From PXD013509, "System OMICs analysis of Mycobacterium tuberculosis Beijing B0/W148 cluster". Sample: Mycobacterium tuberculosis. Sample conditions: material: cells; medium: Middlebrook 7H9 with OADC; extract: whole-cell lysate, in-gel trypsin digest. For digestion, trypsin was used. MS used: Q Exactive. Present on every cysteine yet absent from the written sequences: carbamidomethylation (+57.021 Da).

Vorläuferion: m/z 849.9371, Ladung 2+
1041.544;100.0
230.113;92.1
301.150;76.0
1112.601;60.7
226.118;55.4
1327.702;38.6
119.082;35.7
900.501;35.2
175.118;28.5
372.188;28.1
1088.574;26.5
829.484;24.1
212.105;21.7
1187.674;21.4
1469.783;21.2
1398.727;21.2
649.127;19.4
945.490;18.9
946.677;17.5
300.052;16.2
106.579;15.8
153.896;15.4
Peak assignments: 175.118 = y1, 829.484 = y7, 1041.544 = y9, 1112.601 = y10, 1327.702 = y12, 1398.727 = y13, 1469.783 = y14, 230.113 = b2, 301.150 = b3, 372.188 = b4, 212.105 = b2-H2O
Possible identities: {"TQAASQAPDLEVAIER": "probable, 90%"}
PTMs: none
Formula: C71H119N21O27
Calculated mass: 1697.8584 Da
Error: +0.7 ppm
Cleavages seen: 7 of 15
Order taken from the database: T1-Q2, S5-Q6, P8-D9, L10-E15